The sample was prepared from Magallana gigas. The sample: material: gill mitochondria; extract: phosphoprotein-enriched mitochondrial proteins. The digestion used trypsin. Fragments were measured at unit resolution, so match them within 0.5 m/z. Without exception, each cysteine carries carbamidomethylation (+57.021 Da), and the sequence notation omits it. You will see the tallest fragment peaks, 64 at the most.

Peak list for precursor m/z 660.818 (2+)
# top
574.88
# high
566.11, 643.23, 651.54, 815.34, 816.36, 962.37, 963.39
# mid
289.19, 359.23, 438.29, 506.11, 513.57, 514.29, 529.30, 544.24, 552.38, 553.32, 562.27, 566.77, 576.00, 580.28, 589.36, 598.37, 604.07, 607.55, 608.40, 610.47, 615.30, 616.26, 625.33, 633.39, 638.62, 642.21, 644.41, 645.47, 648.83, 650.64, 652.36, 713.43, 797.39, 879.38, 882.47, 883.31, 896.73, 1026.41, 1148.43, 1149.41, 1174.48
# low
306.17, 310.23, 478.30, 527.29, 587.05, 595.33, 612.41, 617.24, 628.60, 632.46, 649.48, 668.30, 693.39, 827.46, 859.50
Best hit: TAWFFDDKYK - 99%
Modifications: none
Calculated mass: 1319.6186 Da
Observed mass: 1319.621 Da
Residues whose order the peaks leave open: none
Ion assignments: 310.23 is y2 | 438.29 is y3 | 553.32 is y4 | 668.30 is y5 | 815.34 is y6 | 962.37 is y7 | 1148.43 is y8 | 574.88 is y8^2 | 610.47 is y9^2 | 359.23 is b3 | 506.11 is b4 | 883.31 is b7 | 1174.48 is b9 | 797.39 is y6-H2O | 478.30 is a4 | 651.54 is precursor-H2O^2 | 816.36 is y6 iso1 | 963.39 is y7 iso1 | 1149.41 is y8 iso1